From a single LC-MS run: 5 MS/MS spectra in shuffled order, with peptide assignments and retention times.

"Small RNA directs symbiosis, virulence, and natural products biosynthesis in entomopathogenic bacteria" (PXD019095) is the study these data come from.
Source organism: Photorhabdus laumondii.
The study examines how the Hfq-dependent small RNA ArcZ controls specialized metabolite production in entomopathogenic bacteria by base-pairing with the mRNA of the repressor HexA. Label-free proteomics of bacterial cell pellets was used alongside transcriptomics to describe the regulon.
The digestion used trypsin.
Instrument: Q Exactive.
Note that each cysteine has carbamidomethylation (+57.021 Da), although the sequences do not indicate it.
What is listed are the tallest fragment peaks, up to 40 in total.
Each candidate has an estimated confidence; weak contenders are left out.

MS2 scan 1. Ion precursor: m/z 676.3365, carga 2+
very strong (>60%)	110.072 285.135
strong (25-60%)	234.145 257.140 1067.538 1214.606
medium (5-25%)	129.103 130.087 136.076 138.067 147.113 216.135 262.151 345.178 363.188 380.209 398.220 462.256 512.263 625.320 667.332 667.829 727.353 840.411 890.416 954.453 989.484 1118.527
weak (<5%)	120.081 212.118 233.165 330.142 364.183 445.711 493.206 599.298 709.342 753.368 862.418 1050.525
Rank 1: HFINSQYVESK
How sure: 99%
Assigned peaks:
110.07  Imm-H
285.14  b2
257.14  a2
1067.54  y9
234.15  y2
1214.61  y10
954.45  y8
380.21  b3-H2O
890.42  b7
345.18  y3-H2O
727.35  b6
129.10  y1-H2O
136.08  Imm-Y
363.19  y3
147.11  y1
462.26  y4
1118.53  b9
989.48  b8
625.32  y5
398.22  b3
667.83  parent-NH3++
216.14  y2-H2O
840.41  y7
667.33  parent-H2O++
130.09  y1-NH3
512.26  b4
445.71  b7++
709.34  b6-H2O
493.21  internal NSQY
862.42  a7
364.18  b6++
599.30  b5
330.14  internal NSQ
120.08  Imm-F
Recorded at 21.1 min

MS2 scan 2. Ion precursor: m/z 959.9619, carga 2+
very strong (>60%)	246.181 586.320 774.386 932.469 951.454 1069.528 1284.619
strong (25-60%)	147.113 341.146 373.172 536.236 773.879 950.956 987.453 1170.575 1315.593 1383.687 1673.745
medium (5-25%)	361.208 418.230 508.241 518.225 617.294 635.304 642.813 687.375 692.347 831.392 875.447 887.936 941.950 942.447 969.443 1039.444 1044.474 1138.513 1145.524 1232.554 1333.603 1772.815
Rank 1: GSIDYVNTHGTSTPAGDVK
How sure: 99%
Assigned peaks:
586.32  y6
246.18  y2
932.47  y10
951.45  parent-NH3++
1284.62  y13
1069.53  y11
774.39  y15++ isotope
773.88  y15++
1673.75  b17
950.96  parent-H2O++
1170.58  y12
147.11  y1
373.17  b4
341.15  internal PAGD
1383.69  y14
536.24  b5
987.45  b9
1315.59  b13-H2O
1333.60  b13
642.81  y13++
831.39  y16++
418.23  y4
692.35  y14++
875.45  y9
508.24  a5
635.30  b6
518.23  b5-H2O
617.29  b6-H2O
1044.47  b10
1145.52  b11
361.21  y3
969.44  b9-H2O
1772.82  b18
1232.55  b12
887.94  y17++
Recorded at 22.9 min

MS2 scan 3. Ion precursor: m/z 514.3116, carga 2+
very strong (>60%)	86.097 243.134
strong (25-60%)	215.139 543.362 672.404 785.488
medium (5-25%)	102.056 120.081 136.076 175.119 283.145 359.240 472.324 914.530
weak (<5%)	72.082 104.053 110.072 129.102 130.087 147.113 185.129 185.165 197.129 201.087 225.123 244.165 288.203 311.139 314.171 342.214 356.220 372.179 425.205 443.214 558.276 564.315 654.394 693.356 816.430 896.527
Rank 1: IEIEAIAIR
How sure: 99%
Assigned peaks:
86.10  Imm-L/I
243.13  b2
785.49  y7
215.14  a2
672.40  y6
543.36  y5
914.53  y8
175.12  y1
472.32  y4
359.24  y3
102.06  Imm-E
314.17  internal IEA
342.21  y3-NH3
896.53  y8-H2O
356.22  b3
288.20  y2
225.12  b2-H2O
654.39  y6-H2O
201.09  internal EA
185.13  internal AI
372.18  internal EIE
443.21  internal EIEA
Recorded at 46.8 min

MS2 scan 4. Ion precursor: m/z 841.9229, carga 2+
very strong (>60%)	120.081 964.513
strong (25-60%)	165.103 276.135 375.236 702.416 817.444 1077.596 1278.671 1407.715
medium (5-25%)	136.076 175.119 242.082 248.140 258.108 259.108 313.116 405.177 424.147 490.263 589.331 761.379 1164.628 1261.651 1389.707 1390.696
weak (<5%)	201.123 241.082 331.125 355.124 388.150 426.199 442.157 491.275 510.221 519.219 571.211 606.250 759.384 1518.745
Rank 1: FQENSLFDIVDSIR
How sure: 99%
Assigned peaks:
120.08  Imm-F
964.51  y8
276.14  b2
1407.72  y12
817.44  y7
702.42  y6
375.24  y3
1278.67  y11
1077.60  y9
1164.63  y10
589.33  y5
259.11  b2-NH3
490.26  y4
405.18  b3
175.12  y1
1390.70  y12-NH3
1389.71  y12-H2O
258.11  internal QE
313.12  internal ENS-H2O
1261.65  y11-NH3
248.14  a2
759.38  y13-H2O++
388.15  b3-NH3
1518.75  y13-NH3
606.25  b5
519.22  b4
331.13  internal ENS
491.28  y4 isotope
201.12  internal SL
Recorded at 72.5 min

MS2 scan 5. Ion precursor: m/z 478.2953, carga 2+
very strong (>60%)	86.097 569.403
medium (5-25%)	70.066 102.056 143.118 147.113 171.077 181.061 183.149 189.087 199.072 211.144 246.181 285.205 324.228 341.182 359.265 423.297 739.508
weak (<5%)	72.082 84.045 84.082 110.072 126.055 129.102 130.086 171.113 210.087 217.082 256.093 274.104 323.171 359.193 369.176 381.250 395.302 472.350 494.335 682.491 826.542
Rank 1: ESGLPIIVK
How sure: 99%
Assigned peaks:
86.10  Imm-L/I
569.40  y5
324.23  internal LPI
211.14  internal LP
285.21  y5++
359.27  y3
102.06  a1
246.18  y2
183.15  internal LP-CO
143.12  internal GL-CO
147.11  y1
189.09  a2
423.30  internal PIIV
739.51  y7
199.07  b2-H2O
70.07  Imm-P
274.10  b3
84.05  Imm-E-H2O
129.10  y1-H2O
256.09  b3-H2O
826.54  y8
130.09  y1-NH3
472.35  y4
369.18  b4-H2O
217.08  b2
72.08  Imm-V
84.08  Imm-K-NH3
381.25  internal GLPI
682.49  y6
171.11  internal GL
Recorded at 40.8 min